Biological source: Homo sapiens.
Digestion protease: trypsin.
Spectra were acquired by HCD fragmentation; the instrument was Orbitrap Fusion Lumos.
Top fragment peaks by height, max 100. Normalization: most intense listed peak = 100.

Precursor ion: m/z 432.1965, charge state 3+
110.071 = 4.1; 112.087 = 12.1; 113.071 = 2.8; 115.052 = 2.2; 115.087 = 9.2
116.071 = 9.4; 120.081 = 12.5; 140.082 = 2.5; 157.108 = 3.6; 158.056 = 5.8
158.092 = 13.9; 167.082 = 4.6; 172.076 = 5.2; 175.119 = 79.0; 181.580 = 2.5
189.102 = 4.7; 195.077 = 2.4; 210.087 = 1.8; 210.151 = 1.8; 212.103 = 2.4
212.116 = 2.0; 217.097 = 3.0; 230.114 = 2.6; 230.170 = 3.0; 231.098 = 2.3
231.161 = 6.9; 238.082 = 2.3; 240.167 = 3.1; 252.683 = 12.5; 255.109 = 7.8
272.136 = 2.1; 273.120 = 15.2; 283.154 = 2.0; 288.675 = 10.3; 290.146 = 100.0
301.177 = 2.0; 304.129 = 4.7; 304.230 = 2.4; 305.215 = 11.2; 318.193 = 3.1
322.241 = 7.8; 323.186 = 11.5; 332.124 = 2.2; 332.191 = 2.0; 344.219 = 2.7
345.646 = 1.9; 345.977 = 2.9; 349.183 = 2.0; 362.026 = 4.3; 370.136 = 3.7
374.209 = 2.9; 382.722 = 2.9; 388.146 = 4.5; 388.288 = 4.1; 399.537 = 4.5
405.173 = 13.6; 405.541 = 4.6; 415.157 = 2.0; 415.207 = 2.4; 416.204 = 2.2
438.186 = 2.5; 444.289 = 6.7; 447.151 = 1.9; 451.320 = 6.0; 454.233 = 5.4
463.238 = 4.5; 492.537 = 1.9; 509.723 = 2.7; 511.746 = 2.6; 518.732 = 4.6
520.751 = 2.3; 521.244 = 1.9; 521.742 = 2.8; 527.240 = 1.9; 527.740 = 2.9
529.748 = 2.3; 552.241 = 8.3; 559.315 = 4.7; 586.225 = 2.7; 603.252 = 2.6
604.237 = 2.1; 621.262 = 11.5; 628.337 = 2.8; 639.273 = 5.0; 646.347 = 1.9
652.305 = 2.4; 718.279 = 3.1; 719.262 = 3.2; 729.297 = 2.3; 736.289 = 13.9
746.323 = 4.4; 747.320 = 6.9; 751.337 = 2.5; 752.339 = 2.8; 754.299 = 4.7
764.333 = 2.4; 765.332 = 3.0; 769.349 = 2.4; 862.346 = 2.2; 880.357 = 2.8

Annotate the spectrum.
imm. R-NH3: 112.087
imm. F: 120.081
y1-H2O: 157.108
y1-NH3: 158.092
y1: 175.119
b1^2: 231.161
y2-H2O: 272.136
y2-NH3: 273.120
b2^2: 288.675
y2: 290.146
tag ion: 305.215
b3-H3PO4^2: 323.186
y3-NH3: 388.146
prec-H3PO4^3: 399.537
y3: 405.173
b5-H3PO4^2: 454.233
b6-H3PO4^2: 511.746
y4: 552.241
b2-NH3: 559.315
y5-H3PO4: 621.262
y6-H3PO4: 736.289

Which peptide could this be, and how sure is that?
{"(tmtpro)-RDS(ph)FDDR": "very high, 99%"}

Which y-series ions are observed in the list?
y1, y2, y3 and y4.

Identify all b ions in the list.
b1 and b2.

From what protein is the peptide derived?
Matrin-3 (MATR3, P43243), residues 186 to 192.

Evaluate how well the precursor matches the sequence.
Expected m/z 432.1965; deviation +0.1 ppm.